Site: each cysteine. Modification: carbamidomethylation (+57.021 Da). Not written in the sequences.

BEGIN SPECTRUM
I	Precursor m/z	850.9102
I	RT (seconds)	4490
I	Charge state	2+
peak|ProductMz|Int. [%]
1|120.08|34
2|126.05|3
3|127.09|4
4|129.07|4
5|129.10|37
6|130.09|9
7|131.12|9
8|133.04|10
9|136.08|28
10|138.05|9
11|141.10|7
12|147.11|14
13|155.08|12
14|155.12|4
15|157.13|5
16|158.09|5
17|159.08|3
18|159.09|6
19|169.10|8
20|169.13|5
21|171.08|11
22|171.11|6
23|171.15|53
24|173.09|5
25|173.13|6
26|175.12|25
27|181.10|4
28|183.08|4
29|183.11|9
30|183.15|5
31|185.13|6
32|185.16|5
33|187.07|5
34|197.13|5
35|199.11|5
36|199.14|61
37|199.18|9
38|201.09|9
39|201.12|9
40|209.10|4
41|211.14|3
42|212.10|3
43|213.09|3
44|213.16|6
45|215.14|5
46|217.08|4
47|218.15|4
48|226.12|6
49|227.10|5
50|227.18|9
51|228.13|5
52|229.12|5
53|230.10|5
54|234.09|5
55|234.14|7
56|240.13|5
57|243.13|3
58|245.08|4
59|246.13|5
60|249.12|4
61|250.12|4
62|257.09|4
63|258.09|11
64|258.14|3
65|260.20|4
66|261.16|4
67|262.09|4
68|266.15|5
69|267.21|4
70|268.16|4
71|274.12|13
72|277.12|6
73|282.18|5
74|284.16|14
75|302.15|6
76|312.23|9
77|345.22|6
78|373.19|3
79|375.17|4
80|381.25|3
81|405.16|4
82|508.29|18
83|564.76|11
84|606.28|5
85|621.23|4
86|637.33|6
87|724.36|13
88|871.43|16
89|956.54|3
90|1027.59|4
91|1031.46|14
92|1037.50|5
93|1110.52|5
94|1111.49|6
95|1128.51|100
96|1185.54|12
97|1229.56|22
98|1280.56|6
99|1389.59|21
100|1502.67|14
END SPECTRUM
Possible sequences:
#1 VVLCTPCFSEYGLR	almost certain
PTMs: only the fixed ones | Monoisotopic mass: 1699.8062 Da | Error: -0.2 ppm | Backbone bonds with an ion: 11 of 13 | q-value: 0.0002 | Taxon: Treponema denticola | Observed mass: 1699.806 Da
Peaks accounted for: 120.08 immonium F, 133.04 immonium C(cam), 136.08 immonium Y, 158.09 y1-NH3, 171.11 int. GL, 171.15 a2, 175.12 y1, 181.10 int. TP-H2O, 185.16 int. VL-CO, 199.11 int. TP, 199.14 b2, 213.16 int. VL, 217.08 int. SE, 230.10 int. PC-CO, 234.09 int. CT-CO, 246.13 int. LC-CO, 258.09 int. PC, 262.09 int. CT, 274.12 int. LC, 312.23 b3, 345.22 y3, 373.19 int. VLC, 375.17 int. LCT, 405.16 int. PCF, 508.29 y4, 564.76 y9++, 606.28 y10-H2O++, 621.23 int. PCFSE, 637.33 y5, 724.36 y6, 871.43 y7, 1031.46 y8, 1111.49 y9-NH3, 1128.51 y9, 1229.56 y10, 1389.59 y11, 1502.67 y12

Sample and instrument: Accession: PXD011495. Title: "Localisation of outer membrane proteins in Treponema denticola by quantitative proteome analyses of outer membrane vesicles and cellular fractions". Source species: Treponema denticola ATCC 35405. Conditions of this sample: strain: ATCC 35405. Peptides were produced with trypsin as the protease. Acquisition was done on Q Exactive.